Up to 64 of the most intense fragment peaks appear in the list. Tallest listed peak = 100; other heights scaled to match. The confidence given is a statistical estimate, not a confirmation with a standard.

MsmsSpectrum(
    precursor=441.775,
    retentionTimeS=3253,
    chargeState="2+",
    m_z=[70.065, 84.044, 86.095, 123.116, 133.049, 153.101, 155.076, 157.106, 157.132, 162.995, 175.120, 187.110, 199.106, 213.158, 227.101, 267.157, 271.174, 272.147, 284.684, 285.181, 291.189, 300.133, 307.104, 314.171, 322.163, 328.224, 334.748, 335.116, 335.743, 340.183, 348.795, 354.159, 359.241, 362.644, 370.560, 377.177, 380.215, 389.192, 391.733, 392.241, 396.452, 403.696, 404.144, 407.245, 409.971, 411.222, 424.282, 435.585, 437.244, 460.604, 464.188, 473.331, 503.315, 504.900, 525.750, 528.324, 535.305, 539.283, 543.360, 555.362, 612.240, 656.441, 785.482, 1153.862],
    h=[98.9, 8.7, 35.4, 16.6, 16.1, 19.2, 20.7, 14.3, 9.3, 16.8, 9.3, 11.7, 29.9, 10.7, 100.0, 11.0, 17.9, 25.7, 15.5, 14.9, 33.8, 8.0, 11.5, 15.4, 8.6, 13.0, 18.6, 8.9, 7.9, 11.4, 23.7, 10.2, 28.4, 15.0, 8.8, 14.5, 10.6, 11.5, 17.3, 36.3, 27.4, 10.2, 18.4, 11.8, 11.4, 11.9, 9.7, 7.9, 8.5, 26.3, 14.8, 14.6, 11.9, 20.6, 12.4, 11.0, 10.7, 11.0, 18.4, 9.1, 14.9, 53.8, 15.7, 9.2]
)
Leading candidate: PELALALR (confidence 99%)
Modifications: none
Calculated monoisotopic mass: 881.5335 Da
Share of listed intensity explained: 40%
Bonds covered: 6 of 7
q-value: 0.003
Stretches of unproven order: A6-L7
Marked peaks:
m/z 175.120: y1
m/z 359.241: y3
m/z 543.360: y5
m/z 656.441: y6
m/z 785.482: y7
m/z 227.101: b2
m/z 340.183: b3
m/z 411.222: b4
m/z 157.106: y1-H2O
m/z 271.174: y2-NH3
m/z 199.106: a2
m/z 314.171: internal ELA
m/z 70.065: Imm-P
m/z 84.044: Imm-E-H2O
m/z 86.095: Imm-L/I

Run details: The sample under study is from Morus alba. Experimental condition: material: suspension culture cells; extract: total protein, phenol extraction, tryptic digest; time: 72 h. Digested with trypsin. The mass spectrometer used was 6550 iFunnel Q-TOF LC/MS, with CID as the fragmentation method.